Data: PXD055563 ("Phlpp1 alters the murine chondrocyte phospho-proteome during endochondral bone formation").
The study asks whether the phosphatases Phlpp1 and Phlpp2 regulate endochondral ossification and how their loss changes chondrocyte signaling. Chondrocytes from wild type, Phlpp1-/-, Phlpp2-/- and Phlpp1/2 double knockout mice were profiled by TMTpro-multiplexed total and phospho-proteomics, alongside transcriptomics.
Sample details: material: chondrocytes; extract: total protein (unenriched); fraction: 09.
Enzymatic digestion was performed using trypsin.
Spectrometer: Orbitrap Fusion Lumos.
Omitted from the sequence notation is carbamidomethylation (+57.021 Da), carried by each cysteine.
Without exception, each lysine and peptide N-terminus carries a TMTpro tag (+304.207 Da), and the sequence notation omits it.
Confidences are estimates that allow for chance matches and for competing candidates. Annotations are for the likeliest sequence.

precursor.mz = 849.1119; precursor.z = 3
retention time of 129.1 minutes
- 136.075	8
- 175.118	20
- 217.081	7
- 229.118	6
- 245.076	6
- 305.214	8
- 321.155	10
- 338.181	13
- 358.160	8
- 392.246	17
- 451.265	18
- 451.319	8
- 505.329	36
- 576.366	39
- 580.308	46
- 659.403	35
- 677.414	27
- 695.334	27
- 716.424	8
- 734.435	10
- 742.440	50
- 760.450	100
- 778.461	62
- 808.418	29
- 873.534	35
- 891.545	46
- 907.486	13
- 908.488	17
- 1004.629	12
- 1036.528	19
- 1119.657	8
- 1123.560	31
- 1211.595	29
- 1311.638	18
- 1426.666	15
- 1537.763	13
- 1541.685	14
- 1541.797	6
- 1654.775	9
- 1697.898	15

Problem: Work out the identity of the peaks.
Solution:
- y1 +R, 175.118
- y2 +Y, 338.181
- y3 +L, 451.265
- y4 +E, 580.308
- y5 +D, 695.334
- y6 +L, 808.418
- y7 +V, 907.486
- y8 +E, 1036.528
- y9 +S, 1123.560
- y11 +TS, 1311.638
- y12 +D, 1426.666
- y13 +D, 1541.685
- y14 +I, 1654.775
- b1 +S, 392.246
- b2 +I, 505.329
- b3 +A, 576.366
- b4 +T, 677.414
- b5 +T, 778.461
- b6 +L, 891.545
- b7 +I, 1004.629
- b8 +D, 1119.657
- y2-NH3, 321.155
- b4-H2O, 659.403
- b5-H2O, 760.450
- b6-H2O, 873.534
- int DT, 217.081
- int ID, 229.118
- int DE, 245.076
- int LDE, 358.160
- imm Y, 136.075
- intact tag, 305.214

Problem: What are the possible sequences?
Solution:
- SIATTLIDDTSSEVLDELYR: 99%

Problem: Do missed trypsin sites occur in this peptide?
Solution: No missed sites.